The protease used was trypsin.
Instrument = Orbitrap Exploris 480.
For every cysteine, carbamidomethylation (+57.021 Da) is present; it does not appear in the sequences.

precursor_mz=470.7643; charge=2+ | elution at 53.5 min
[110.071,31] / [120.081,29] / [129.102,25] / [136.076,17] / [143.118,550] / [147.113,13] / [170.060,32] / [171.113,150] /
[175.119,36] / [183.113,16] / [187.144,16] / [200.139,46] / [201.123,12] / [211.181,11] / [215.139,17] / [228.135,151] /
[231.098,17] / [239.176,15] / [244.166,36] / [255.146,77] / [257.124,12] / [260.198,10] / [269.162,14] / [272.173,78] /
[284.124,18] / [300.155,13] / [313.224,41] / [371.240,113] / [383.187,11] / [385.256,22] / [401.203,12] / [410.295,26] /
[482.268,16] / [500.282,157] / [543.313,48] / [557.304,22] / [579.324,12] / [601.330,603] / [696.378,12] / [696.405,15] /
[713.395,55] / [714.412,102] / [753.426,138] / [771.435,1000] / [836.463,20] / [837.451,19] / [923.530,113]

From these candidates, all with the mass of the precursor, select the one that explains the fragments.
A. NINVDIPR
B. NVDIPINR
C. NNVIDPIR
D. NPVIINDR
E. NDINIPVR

A, NINVDIPR. In terms of matched b and y ions, the counts are 6 for A, 1 for B, 3 for C, 1 for D and 2 for E.

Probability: 98%
Explained peaks: 175.119 is y1, 272.173 is y2, 385.256 is y3, 500.282 is y4, 713.395 is y6, 228.135 is b2, 255.146 is y2-NH3, 482.268 is y4-H2O, 200.139 is a2